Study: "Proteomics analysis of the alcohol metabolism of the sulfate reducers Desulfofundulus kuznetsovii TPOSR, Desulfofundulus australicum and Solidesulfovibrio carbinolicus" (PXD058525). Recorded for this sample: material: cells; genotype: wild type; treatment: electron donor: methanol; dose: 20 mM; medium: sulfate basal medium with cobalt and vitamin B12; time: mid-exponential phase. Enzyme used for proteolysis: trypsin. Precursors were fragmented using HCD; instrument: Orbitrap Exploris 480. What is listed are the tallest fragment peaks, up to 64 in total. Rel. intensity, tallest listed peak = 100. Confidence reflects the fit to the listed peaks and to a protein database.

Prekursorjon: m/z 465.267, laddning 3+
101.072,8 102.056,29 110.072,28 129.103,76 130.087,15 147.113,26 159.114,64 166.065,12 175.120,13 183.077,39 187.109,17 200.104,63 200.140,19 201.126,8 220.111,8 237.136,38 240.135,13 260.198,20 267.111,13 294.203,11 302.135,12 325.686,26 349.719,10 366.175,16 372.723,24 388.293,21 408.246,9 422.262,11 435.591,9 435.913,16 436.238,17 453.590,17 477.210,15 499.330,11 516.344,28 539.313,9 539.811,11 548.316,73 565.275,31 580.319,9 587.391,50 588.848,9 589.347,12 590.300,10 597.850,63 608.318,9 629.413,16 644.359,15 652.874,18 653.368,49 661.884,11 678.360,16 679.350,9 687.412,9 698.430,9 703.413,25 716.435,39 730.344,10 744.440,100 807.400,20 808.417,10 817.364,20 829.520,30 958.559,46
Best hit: AQVHEIEAQKLK
P(correct): 99%
Alternatives: n/a
Molecular formula: C61H104N18O19 | Explained intensity: 63% | Protein match: HlyD family secretion protein (C3Y92_01720, A0A4P6HHR7) | Position in protein: 235-246 | Precursor neutral mass: 1392.779 Da
Interpreted peaks: 147.113 -> y1, 260.198 -> y2, 388.293 -> y3, 516.344 -> y4, 587.391 -> y5, 294.203 -> y5++, 716.435 -> y6, 829.520 -> y7, 958.559 -> y8, 548.316 -> y9++, 597.850 -> y10++, 661.884 -> y11++, 200.104 -> b2, 436.238 -> b4, 565.275 -> b5, 678.360 -> b6, 807.400 -> b7, 129.103 -> y1-H2O, 130.087 -> y1-NH3, 499.330 -> y4-NH3, 698.430 -> y6-H2O, 349.719 -> y6-H2O++, 539.313 -> y9-H2O++, 588.848 -> y10-H2O++, 652.874 -> y11-H2O++, 653.368 -> y11-NH3++, 183.077 -> b2-NH3, 237.136 -> internal VH, 267.111 -> internal HE, 101.072 -> imm Q, 102.056 -> imm E, 110.072 -> imm H, 539.811 -> y9-H2O++ 13C, 589.347 -> y10-H2O++ 13C